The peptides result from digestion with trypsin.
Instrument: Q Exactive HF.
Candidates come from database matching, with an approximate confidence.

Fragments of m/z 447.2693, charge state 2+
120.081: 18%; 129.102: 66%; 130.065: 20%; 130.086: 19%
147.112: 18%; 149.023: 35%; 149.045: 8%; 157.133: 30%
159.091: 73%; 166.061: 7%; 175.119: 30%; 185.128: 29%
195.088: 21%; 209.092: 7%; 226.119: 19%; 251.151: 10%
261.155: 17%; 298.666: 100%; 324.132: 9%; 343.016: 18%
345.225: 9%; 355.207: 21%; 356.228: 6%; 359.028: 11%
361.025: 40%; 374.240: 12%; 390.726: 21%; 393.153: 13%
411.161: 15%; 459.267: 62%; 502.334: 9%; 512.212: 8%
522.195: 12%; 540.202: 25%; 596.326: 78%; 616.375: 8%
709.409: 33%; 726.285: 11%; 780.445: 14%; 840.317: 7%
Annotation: 157.133 = a2, 175.119 = y1, 185.128 = b2, 251.151 = internal IH, 298.666 = y5²⁺, 345.225 = y3, 355.207 = y6²⁺, 390.726 = y7²⁺, 459.267 = y4, 596.326 = y5, 709.409 = y6, 780.445 = y7
Interpretation: LAIHNAVR, very strong
PTMs: none
Elemental formula: C39H68N14O10
Precursor mass error: -0.3 ppm
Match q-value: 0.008
Precursor neutral mass: 892.524 Da
Probable second peptide in the scan: HGESEWNKLNK (3+, m/z 447.89): 147.112 = y1, 195.088 = b2, 261.155 = y2, 324.132 = b3, 374.240 = y3, 411.161 = b4, 502.334 = y4, 540.202 = b5, 616.375 = y5, 726.285 = b6